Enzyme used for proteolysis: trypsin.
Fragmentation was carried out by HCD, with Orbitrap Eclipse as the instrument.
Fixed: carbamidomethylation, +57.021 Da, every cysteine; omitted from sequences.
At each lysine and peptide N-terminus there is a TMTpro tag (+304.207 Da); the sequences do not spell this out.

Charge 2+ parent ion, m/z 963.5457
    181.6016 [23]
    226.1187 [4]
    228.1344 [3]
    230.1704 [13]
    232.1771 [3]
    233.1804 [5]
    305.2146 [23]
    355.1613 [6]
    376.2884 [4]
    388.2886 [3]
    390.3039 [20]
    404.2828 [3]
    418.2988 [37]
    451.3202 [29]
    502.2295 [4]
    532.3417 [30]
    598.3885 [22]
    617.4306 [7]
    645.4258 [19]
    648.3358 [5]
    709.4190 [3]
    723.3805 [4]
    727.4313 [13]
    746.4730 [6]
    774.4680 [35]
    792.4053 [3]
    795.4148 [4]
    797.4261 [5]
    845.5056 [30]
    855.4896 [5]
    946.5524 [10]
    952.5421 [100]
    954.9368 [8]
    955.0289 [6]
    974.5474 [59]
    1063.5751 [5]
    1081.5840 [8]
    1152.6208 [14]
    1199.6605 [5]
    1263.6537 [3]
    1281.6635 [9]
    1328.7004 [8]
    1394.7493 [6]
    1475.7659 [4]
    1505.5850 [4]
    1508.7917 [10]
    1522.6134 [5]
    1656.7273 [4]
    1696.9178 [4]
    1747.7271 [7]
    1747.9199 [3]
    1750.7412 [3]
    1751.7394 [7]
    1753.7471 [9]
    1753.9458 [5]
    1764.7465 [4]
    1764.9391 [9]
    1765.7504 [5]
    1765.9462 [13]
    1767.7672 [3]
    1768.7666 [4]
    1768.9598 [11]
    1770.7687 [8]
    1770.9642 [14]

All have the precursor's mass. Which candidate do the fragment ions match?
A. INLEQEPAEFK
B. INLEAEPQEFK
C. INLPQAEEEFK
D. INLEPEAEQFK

Select B (INLEAEPQEFK).

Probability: 0.99
Peak annotations:
ion	m/z
int. PQ	226.1187
int. NL	228.1344
whole tag	305.2146
int. EPQ	355.1613
a1	390.3039
b1	418.2988
y1	451.3202
int. PQEF	502.2295
b2	532.3417
y2	598.3885
a3	617.4306
b3	645.4258
y3-H2O	709.4190
y3	727.4313
a4	746.4730
b4	774.4680
b5	845.5056
y4	855.4896
a6	946.5524
y5	952.5421
precursor-NH3^2	955.0289
b6	974.5474
y6-H2O	1063.5751
y6	1081.5840
y7	1152.6208
b8	1199.6605
y8-H2O	1263.6537
y8	1281.6635
b9	1328.7004
y9	1394.7493
b10	1475.7659
y10	1508.7917